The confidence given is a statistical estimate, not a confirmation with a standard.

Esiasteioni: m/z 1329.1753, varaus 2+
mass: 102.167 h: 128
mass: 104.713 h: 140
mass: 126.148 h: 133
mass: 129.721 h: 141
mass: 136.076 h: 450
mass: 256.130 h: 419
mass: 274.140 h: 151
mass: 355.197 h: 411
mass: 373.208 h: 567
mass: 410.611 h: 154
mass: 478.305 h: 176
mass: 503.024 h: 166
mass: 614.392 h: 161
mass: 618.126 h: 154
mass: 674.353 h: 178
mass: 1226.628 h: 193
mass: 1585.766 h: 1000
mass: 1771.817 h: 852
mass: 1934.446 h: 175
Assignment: VSSVVIMGIGEPFDNFNEMLAFLK (confidence 90%)
Monoisotopic mass: 2656.3281 Da | Error: +3.0 ppm | Cleavages seen: 6 of 23 | Order taken from the database: V1-S3, V5-I9, G10-E11, P12-D14, N15-L20, A21-K24
Fragment ions: b3-H2O 256.130 | b3 274.140 | b4-H2O 355.197 | b4 373.208 | y4 478.305 | y10 1226.628 | y13 1585.766 | y15 1771.817

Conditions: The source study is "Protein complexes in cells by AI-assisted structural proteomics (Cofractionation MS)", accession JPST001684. Sample source (organism): Bacillus subtilis subsp. subtilis str. 168. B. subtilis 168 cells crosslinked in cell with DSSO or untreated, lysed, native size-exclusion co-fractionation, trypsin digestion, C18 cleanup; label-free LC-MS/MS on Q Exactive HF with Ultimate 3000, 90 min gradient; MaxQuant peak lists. The enzyme used for digestion was trypsin.